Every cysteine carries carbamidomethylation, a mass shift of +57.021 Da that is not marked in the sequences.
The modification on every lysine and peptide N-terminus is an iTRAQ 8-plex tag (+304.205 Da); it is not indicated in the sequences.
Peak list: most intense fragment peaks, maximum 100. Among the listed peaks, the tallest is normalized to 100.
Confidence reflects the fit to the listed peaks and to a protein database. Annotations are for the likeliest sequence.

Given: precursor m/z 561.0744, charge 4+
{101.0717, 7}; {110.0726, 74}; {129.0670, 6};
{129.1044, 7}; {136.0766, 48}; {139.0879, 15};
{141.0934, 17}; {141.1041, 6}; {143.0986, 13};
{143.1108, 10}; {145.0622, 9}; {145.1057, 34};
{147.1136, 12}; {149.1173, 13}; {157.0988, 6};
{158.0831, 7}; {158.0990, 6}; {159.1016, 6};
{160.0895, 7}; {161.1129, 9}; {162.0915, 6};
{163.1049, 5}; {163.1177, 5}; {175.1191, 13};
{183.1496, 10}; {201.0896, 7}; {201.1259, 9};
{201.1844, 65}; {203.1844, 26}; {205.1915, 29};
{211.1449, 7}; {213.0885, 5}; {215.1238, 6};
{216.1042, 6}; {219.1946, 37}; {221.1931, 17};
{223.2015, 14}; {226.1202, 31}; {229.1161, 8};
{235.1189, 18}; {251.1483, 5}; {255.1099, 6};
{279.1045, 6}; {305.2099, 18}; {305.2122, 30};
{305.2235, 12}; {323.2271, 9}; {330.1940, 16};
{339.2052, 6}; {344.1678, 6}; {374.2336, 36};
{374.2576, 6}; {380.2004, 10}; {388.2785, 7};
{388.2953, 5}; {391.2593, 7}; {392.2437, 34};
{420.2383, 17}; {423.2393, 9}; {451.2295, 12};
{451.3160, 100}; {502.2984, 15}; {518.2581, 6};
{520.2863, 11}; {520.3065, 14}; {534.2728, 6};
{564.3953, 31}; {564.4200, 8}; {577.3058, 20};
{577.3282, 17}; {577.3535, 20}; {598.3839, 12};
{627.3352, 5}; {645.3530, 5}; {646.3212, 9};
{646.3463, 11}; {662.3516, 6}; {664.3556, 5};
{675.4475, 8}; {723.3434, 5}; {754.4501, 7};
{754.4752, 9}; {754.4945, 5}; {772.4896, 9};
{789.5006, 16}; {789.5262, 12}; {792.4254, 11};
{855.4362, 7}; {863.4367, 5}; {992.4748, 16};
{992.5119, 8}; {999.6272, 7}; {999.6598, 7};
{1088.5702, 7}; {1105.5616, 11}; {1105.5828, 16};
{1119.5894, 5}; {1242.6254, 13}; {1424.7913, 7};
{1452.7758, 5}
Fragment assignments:
  451.3160 y1
  564.3953 y2
  789.5262 y4
  999.6598 y6
  392.2437 b1
  520.3065 b2
  577.3282 b3
  664.3556 b4
  792.4254 b5
  863.4367 b6
  992.5119 b7
  1105.5828 b8
  1242.6254 b9
  1452.7758 b11
  675.4475 y3-NH3
  772.4896 y4-NH3
  502.2984 b2-H2O
  646.3463 b4-H2O
  1088.5702 b8-NH3
  1424.7913 a11
  339.2052 int LPQ
  451.2295 int AELH
  101.0717 imm(Q)
  110.0726 imm(H)
  305.2122 tag ion
Sequence: SQGSQAELHPLPQLK (confident)
PTMs: only the fixed ones | Chemical formula: C85[13C]14H165N27[15N]2O29 | Explained intensity: 33% | Organism: Felis catus | Order taken from the database: P10-L11, P12-Q13

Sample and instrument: The biological source of the sample is Felis catus. Sample details: time: 7 days post-infection. Protease used: trypsin. The spectra were recorded on TripleTOF 5600.